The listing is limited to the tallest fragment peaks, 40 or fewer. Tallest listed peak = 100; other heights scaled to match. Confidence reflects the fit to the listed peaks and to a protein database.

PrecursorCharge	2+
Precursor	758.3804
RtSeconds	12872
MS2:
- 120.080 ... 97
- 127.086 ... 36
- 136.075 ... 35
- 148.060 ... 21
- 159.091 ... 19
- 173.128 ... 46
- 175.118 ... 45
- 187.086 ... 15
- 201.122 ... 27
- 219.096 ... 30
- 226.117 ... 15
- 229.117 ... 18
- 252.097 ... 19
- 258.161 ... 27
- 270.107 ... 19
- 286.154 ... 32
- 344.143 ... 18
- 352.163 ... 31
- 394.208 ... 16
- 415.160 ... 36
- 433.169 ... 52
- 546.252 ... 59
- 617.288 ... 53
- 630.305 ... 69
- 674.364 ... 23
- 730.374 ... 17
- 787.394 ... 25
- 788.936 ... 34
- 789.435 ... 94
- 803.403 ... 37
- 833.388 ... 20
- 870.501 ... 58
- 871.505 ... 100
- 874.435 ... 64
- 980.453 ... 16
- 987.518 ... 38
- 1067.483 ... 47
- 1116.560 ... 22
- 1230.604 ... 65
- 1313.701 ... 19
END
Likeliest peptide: VWNELAEEWLAR 0.99
PTMs: none | Calculated monoisotopic mass: 1514.7518 Da | Share of listed intensity explained: 25% | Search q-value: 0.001 | Measured neutral mass: 1514.746 Da | Order not shown by the fragments: V1-W2, E8-A11
Identified fragments:
175.118 → y(1)
674.364 → y(5)
803.403 → y(6)
874.435 → y(7)
987.518 → y(8)
1116.560 → y(9)
1230.604 → y(10)
286.154 → b(2)
258.161 → a(2)
159.091 → imm W

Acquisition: The proteins were cleaved with trypsin. Acquired on Q Exactive with HCD.